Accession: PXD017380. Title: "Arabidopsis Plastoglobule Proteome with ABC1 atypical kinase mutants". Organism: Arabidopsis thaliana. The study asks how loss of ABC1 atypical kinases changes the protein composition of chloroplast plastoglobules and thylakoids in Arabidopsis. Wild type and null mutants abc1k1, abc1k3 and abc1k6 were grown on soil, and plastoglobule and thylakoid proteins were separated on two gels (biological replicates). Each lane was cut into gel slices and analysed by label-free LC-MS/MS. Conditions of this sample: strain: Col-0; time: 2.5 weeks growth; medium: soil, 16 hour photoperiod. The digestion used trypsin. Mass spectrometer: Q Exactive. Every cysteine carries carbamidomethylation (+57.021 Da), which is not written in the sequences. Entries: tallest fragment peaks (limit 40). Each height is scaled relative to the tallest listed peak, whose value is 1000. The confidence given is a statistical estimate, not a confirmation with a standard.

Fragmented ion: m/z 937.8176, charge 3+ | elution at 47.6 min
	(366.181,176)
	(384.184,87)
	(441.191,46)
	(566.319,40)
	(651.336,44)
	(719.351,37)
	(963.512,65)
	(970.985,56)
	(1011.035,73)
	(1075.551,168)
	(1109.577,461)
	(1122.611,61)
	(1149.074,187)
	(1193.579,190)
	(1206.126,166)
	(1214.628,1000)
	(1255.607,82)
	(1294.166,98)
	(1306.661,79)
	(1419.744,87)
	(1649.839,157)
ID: AGPSAPLPDEVKTEILDDLNKAEEFL [probable, 90%]
PTMs: none | Precursor error: +3.0 ppm | Matched intensity: 76% | Backbone bonds with an ion: 7 of 25 | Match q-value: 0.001 | Neutral mass: 2810.431 Da | Residues the ladder does not order: A1-A5, P6-L7, P8-K12, T13-E14, L19-L26
Marked peaks:
963.512: y(8)
1193.579: y(10)
1306.661: y(11)
1419.744: y(12)
1649.839: y(14)
1109.577: y(19)++
1214.628: y(21)++
384.184: b(5)
719.351: y(6)-NH3
1206.126: y(21)-NH3++
366.181: b(5)-H2O
651.336: PLPDEV internal